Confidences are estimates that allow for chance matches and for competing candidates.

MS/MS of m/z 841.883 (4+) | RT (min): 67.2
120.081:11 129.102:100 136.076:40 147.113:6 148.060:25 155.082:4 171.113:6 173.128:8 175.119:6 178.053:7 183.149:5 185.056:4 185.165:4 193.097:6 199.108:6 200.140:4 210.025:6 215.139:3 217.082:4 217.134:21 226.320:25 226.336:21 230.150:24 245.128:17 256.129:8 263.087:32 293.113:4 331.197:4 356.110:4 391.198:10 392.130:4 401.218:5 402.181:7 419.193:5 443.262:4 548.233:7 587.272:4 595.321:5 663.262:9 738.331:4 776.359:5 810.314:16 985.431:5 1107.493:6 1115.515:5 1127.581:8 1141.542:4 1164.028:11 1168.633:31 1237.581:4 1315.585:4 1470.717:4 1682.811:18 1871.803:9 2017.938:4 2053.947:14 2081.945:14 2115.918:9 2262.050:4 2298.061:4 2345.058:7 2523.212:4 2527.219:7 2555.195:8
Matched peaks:
148.060  y1 +E
263.087  y2 +D
392.130  y3 +E
810.314  y7
230.150  b2 +TK
1237.581  b11
2345.058  b20
2555.195  b22 +PL
1107.493  b19-NH3++
1164.028  b20-H2O++
2527.219  a22
256.129  internal PTG
419.193  internal PTGY
548.233  internal PTGYE
663.262  internal PTGYED
120.081  Imm-F
136.076  Imm-Y
Peptide call: TKPFPWGDGNHTLFHNPHM(+15.99)NPLPTGYEDE 90%
Modified residues: oxidation on M19
Formula: C152H210N40O46S
Bond coverage: 7 of 28
Residues the ladder does not order: T1-K2, P3-H11, T12-N20, P21-L22, P23-Y26

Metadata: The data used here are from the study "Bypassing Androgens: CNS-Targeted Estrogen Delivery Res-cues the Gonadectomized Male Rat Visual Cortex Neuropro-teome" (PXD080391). The sample derives from Rattus norvegicus. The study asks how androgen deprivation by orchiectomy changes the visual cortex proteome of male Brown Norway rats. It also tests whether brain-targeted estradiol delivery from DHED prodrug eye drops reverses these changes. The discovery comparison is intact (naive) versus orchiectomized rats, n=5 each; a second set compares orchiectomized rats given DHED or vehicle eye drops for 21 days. Sample conditions: strain: Brown Norway; material: visual cortex. Digestion: trypsin. Instrument of acquisition: Orbitrap Exploris 480.